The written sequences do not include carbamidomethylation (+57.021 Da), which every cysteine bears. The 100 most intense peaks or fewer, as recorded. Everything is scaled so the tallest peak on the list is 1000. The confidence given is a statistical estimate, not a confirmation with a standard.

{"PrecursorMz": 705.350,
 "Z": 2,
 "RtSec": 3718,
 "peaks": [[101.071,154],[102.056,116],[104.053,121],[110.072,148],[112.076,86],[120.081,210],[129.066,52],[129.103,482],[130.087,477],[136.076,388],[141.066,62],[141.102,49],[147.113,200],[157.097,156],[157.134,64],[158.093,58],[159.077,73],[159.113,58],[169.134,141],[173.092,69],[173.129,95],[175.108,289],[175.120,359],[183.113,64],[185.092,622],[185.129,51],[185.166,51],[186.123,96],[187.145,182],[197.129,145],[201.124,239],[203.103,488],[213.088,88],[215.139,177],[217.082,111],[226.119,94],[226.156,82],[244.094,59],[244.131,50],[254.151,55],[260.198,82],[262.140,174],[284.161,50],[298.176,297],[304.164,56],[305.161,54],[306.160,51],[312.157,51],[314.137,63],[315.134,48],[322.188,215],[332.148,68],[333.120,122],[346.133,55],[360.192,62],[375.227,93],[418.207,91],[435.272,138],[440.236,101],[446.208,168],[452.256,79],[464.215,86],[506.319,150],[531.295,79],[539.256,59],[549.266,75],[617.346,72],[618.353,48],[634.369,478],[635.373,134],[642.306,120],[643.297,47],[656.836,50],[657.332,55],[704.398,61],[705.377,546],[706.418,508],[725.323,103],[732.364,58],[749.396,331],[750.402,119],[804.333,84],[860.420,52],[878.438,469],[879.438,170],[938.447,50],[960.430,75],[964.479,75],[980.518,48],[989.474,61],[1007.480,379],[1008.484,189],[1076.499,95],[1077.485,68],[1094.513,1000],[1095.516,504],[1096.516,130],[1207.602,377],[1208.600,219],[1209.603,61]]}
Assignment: TTLSEEDQALFR [99%]
PTMs: none
Calculated mass: 1408.6834 Da
Cleavages seen: 9 of 11
Measured neutral mass: 1408.685 Da
Fragment ions:
175.12  y1
322.19  y2
435.27  y3
634.37  y5
749.40  y6
878.44  y7
1007.48  y8
1094.51  y9
1207.60  y10
203.10  b2
158.09  y1-17
305.16  y2-17
617.35  y5-17
732.36  y6-17
860.42  y7-18
989.47  y8-18
1076.50  y9-18
1077.49  y9-17
185.09  b2-18
298.18  b3-18
643.30  b6-18
175.11  a2
157.13  int AL-28
173.13  int LS-28
183.11  int LS-18
185.13  int AL
187.15  int TL-28
197.13  int TL-18
201.12  int LS
215.14  int TL
217.08  int SE
244.09  int DQ
101.07  Imm-Q
102.06  Imm-E
120.08  Imm-F
618.35  y5-17+i
635.37  y5+i
750.40  y6+i
879.44  y7+i
1008.48  y8+i
1095.52  y9+i
1096.52  y9+2i
1208.60  y10+i
1209.60  y10+2i

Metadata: Proteolysis: trypsin. Run on Q Exactive HF, fragmented with HCD.